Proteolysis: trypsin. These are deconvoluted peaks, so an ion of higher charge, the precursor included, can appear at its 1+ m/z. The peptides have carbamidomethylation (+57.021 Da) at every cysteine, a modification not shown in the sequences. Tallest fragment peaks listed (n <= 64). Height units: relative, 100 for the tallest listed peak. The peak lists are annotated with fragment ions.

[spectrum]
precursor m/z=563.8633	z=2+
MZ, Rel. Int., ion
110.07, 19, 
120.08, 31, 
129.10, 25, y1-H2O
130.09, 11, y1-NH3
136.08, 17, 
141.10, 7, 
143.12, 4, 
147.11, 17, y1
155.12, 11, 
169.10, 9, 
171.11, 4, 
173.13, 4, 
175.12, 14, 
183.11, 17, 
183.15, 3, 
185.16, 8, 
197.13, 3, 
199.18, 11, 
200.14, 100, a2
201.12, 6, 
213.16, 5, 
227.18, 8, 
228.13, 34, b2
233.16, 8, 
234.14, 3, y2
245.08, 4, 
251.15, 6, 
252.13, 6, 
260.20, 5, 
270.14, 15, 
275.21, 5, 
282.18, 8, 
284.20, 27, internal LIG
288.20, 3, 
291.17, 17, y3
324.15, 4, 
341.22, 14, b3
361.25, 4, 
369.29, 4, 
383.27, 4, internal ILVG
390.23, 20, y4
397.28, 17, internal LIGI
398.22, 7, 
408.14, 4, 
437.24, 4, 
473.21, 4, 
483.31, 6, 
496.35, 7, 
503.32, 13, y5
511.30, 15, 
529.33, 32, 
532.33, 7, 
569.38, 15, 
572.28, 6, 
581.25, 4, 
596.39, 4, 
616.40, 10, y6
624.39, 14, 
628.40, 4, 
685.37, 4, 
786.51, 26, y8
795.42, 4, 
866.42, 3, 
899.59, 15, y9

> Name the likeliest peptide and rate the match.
{"NLIGIILVGSK": "99%"}

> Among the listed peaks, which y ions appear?
y1, y2, y3, y4, y5, y6, y8 and y9.

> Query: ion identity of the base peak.
The m/z 200.14 peak is a2, meaning the first 2 residues (NL), charge 1+, minus CO.